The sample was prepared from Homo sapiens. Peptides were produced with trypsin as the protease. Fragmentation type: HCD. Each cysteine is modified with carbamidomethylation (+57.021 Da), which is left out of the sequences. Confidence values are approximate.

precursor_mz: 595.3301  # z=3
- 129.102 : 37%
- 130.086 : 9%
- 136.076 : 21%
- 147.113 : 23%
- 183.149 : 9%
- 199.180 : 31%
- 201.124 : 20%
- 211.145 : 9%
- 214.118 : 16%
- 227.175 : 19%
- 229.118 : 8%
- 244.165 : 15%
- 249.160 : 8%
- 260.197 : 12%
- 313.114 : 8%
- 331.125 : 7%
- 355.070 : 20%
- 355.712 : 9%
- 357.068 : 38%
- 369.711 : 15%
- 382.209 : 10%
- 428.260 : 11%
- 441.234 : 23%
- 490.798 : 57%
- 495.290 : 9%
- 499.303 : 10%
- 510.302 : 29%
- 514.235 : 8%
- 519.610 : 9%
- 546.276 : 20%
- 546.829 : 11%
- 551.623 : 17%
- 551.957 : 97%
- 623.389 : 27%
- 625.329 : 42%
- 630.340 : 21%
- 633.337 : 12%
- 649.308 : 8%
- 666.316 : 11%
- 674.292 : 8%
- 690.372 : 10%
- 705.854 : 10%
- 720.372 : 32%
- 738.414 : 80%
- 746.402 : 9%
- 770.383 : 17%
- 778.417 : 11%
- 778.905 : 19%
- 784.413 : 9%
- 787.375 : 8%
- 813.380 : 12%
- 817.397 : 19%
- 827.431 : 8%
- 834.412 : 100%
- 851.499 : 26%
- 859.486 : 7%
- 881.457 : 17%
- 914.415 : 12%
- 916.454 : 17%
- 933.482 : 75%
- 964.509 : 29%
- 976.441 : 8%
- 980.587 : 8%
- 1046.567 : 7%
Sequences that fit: {"DIKPGNLLVNSNCVLK": "99%"}
Calculated mass: 1782.9662 Da
Precursor error: +1.3 ppm
Backbone bonds with an ion: 9 of 15
Protein match: Serine/threonine-protein kinase NLK (NLK, Q9UBE8)
Species: Homo sapiens
Observed mass: 1782.968 Da
Order not fixed by the main ion series: D1-I2, K3-N6, N12-V14
Fragment assignments: 147.113 y1, 260.197 y2, 633.337 y5, 720.372 y6, 834.412 y7, 933.482 y8, 1046.567 y9, 229.118 b2, 625.329 b6, 738.414 b7, 369.711 b7++, 851.499 b8, 129.102 y1-H2O, 130.086 y1-NH3, 916.454 y8-NH3, 201.124 a2, 382.209 PGNL internal, 495.290 PGNLL internal